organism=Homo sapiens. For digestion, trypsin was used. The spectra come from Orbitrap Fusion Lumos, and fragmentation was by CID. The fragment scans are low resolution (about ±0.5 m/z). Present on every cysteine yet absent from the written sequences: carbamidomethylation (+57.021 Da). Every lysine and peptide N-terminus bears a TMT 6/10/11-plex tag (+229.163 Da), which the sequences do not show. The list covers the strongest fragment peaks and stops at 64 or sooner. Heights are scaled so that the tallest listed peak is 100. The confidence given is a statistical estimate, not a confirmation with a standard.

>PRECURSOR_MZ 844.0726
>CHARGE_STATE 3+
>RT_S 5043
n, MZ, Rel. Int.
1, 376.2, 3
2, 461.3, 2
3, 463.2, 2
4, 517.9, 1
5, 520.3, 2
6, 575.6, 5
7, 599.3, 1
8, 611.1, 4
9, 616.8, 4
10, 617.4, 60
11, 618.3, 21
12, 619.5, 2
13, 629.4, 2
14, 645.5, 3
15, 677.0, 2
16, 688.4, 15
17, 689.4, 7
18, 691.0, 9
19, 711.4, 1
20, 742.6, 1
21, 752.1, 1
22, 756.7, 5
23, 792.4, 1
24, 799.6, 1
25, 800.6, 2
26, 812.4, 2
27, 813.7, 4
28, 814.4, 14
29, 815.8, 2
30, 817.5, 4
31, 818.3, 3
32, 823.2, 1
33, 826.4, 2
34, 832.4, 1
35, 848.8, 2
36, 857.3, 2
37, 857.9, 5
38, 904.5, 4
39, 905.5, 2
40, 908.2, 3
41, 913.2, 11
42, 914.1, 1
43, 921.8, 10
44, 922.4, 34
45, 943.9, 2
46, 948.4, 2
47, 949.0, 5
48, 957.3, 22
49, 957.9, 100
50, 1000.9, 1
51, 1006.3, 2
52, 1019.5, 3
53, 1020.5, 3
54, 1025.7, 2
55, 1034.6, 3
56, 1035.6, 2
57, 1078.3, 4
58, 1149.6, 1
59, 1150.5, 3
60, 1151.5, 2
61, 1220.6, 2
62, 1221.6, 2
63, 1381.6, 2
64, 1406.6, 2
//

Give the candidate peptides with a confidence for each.
1. YVHYEIDACMDSEAPGSK, probability 99%

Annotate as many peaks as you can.
376.2 (y1 +K); 463.2 (y2 +S); 520.3 (y3 +G); 617.4 (y4 +P); 688.4 (y5 +A); 817.5 (y6 +E); 904.5 (y7 +S); 1019.5 (y8 +D); 1150.5 (y9 +M); 1381.6 (y11 +AC); 629.4 (b3 +YVH); 461.3 (b5^2 +YE); 1034.6 (b6 +I); 1149.6 (b7 +D); 691.0 (b9^2 +AC); 857.3 (b12^2 +MDS); 921.8 (b13^2 +E); 957.3 (b14^2 +A); 1006.3 (b15^2 +P); 913.2 (b13-H2O^2); 618.3 (y4 isotope); 689.4 (y5 isotope); 905.5 (y7 isotope); 1035.6 (b6 isotope); 1151.5 (y9 isotope)